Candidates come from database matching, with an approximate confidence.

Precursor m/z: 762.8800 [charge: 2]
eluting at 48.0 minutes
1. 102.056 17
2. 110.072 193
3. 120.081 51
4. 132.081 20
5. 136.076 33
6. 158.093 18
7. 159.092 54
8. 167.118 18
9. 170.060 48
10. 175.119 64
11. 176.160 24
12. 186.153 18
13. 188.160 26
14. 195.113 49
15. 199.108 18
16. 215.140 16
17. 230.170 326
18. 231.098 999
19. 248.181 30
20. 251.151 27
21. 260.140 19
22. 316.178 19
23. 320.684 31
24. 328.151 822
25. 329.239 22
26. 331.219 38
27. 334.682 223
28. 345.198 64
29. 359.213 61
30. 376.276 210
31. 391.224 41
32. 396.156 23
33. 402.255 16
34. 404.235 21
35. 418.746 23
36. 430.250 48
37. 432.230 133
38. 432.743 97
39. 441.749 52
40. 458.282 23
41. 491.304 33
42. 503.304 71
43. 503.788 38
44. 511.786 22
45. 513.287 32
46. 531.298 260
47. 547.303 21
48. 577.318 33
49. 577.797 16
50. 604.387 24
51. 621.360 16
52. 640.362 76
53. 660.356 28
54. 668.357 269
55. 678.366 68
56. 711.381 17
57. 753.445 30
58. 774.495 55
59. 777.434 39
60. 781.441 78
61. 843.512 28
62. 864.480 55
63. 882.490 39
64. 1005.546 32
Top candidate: [+229.1629]-DSVHLTWEPPD
Posterior probability: 0.99
Mods: a TMT 6/10/11-plex tag on the N-terminus; Chemical formula: C66[13C]4H102N15[15N]O22; Calculated monoisotopic mass: 1523.7459 Da; Precursor error: -0.3 ppm; Share of listed intensity explained: 71%; Bond coverage: 8 of 10; Source protein: Titin (Ttn, A2ASS6); Protein positions: 15291-15301; Precursor neutral mass: 1523.745 Da; Specificity: one end was not made by the enzyme; Stretches of unproven order: W7-E8, P10-D11
Fragment annotation:
1. 102.056 17 "E immonium"
2. 110.072 193 "H immonium"
3. 120.081 51 "unassigned"
4. 132.081 20 "unassigned"
5. 136.076 33 "unassigned"
6. 158.093 18 "unassigned"
7. 159.092 54 "W immonium"
8. 167.118 18 "internal PP-CO"
9. 170.060 48 "unassigned"
10. 175.119 64 "unassigned"
11. 176.160 24 "unassigned"
12. 186.153 18 "unassigned"
13. 188.160 26 "unassigned"
14. 195.113 49 "internal PP"
15. 199.108 18 "unassigned"
16. 215.140 16 "internal LT"
17. 230.170 326 "tag ion"
18. 231.098 999 "y2"
19. 248.181 30 "unassigned"
20. 251.151 27 "internal HL"
21. 260.140 19 "unassigned"
22. 316.178 19 "unassigned"
23. 320.684 31 "unassigned"
24. 328.151 822 "y3"
25. 329.239 22 "unassigned"
26. 331.219 38 "unassigned"
27. 334.682 223 "unassigned"
28. 345.198 64 "b1"
29. 359.213 61 "unassigned"
30. 376.276 210 "unassigned"
31. 391.224 41 "b5^2"
32. 396.156 23 "unassigned"
33. 402.255 16 "unassigned"
34. 404.235 21 "a2"
35. 418.746 23 "unassigned"
36. 430.250 48 "unassigned"
37. 432.230 133 "b2"
38. 432.743 97 "b6-H2O^2"
39. 441.749 52 "b6^2"
40. 458.282 23 "unassigned"
41. 491.304 33 "unassigned"
42. 503.304 71 "a3"
43. 503.788 38 "unassigned"
44. 511.786 22 "unassigned"
45. 513.287 32 "b3-H2O"
46. 531.298 260 "b3"
47. 547.303 21 "unassigned"
48. 577.318 33 "unassigned"
49. 577.797 16 "unassigned"
50. 604.387 24 "unassigned"
51. 621.360 16 "unassigned"
52. 640.362 76 "a4"
53. 660.356 28 "unassigned"
54. 668.357 269 "b4"
55. 678.366 68 "unassigned"
56. 711.381 17 "unassigned"
57. 753.445 30 "a5"
58. 774.495 55 "unassigned"
59. 777.434 39 "unassigned"
60. 781.441 78 "b5"
61. 843.512 28 "unassigned"
62. 864.480 55 "b6-H2O"
63. 882.490 39 "b6"
64. 1005.546 32 "unassigned"

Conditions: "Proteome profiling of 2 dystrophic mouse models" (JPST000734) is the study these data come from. Organism(s): Mus musculus. Conditions of this sample: strain: C57BL/6 background; material: tibialis anterior muscle; health: mixed: healthy and Duchenne muscular dystrophy models; multiplexed genotypes: wild type, mdx, mdx52 (3 mice each); fraction: IEF fraction 22. Protease for the digest: trypsin. Setup: Q Exactive, HCD.